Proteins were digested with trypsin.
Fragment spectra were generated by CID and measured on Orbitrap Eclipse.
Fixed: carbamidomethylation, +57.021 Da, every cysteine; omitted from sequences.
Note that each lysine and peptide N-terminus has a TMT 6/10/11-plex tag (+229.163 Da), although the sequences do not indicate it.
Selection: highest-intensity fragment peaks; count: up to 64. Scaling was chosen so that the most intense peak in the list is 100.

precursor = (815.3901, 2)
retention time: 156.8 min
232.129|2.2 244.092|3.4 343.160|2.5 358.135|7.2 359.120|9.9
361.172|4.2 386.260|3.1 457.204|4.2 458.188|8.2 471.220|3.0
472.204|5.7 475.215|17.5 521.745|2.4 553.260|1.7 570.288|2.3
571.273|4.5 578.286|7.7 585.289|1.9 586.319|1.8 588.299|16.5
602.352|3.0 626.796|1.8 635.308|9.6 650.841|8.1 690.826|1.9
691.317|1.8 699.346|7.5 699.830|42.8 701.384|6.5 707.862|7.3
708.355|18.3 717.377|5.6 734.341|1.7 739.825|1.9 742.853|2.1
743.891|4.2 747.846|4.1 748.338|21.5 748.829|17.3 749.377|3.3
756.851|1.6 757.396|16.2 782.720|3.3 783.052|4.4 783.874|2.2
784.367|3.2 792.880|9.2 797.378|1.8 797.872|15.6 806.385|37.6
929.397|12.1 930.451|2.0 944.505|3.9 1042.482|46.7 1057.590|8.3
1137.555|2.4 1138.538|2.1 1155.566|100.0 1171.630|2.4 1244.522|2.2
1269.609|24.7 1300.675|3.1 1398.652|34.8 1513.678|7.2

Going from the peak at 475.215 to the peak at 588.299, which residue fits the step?
The step is 113.084; leucine or isoleucine (L/I) has residue mass 113.084 and matches it.

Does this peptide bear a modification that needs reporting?
Yes, namely phosphorylation on S3.

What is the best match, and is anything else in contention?
- GVS[Phospho]FDNLLNENV	99%

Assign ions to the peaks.
y2+ at 232.129; int NE at 244.092; y3-H2O+ at 343.160; int NEN at 358.135; y3+ at 361.172; b2+ at 386.260; y4-H2O+ at 457.204; y4-NH3+ at 458.188; int LNEN at 471.220; y4+ at 475.215; b3+ at 553.260; y5-H2O+ at 570.288; y5-NH3+ at 571.273; y5+ at 588.299; b4-H3PO4+ at 602.352; y6+ at 701.384; b5-H3PO4+ at 717.377; precursor-H2O++ at 806.385; b6+ at 929.397; y8+ at 930.451; b7-H3PO4+ at 944.505; b7+ at 1042.482; b8-H3PO4+ at 1057.590; b8-H2O+ at 1137.555; b8-NH3+ at 1138.538; b8+ at 1155.566; b9-H3PO4+ at 1171.630; y10+ at 1244.522; b9+ at 1269.609; b10-H3PO4+ at 1300.675; b10+ at 1398.652

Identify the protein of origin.
ER lumen protein retaining receptor 1, putative (PF3D7_1330400.1, Q8IE22), residues 273 to 284.

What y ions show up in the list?
y2, y3, y4, y5, y6, y8 and y10.

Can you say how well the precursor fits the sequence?
The calculated m/z equals 815.3898; accordingly, the error equals +0.4 ppm.